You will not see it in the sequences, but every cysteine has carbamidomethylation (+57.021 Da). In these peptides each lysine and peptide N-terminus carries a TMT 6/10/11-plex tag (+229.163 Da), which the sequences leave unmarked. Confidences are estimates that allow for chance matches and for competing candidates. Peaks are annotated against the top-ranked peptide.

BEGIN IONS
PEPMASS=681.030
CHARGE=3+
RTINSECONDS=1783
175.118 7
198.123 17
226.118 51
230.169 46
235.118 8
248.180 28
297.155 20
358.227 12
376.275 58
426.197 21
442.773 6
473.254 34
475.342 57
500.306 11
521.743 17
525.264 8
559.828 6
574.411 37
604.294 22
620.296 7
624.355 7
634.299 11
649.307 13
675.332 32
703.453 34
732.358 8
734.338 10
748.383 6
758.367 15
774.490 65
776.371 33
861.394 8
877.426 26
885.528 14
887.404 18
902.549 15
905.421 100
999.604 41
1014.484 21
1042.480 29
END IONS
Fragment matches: 198.12 int. PQ-28, 226.12 int. PQ, 230.17 intact tag, 235.12 int. HP, 297.16 int. PQA, 358.23 b1, 376.28 y1, 426.20 int. PQAE, 442.77 y6-18^2+, 473.25 b2, 475.34 y2, 500.31 y7^2+, 521.74 b7^2+, 525.26 int. PQAEV, 559.83 y8-18^2+, 574.41 y3, 604.29 b3, 624.36 y9-18^2+, 634.30 b9^2+, 675.33 b4, 703.45 y4, 734.34 b11^2+, 748.38 a5, 758.37 b5-18, 774.49 y5, 776.37 b5, 877.43 a6, 885.53 y6-17, 887.40 b6-18, 902.55 y6, 905.42 b6, 999.60 y7, 1014.48 a7, 1042.48 b7
Hits:
1. QDMATEHPQAEVVK [99%]
Modified residues: only the fixed ones | Calculated mass: 2040.0716 Da | Protein match: NK-tumor recognition protein (NKTR, P30414) | Protein's organism: Homo sapiens | Observed mass: 2040.068 Da

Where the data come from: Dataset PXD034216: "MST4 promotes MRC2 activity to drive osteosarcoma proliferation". organism=Homo sapiens. Experimental condition: strain: SaOS-2; material: osteosarcoma cells; tmt mix: MST4 overexpression and empty vector control, three replicates each. Proteins were digested with trypsin. Instrument: Orbitrap Fusion (fragmentation by HCD).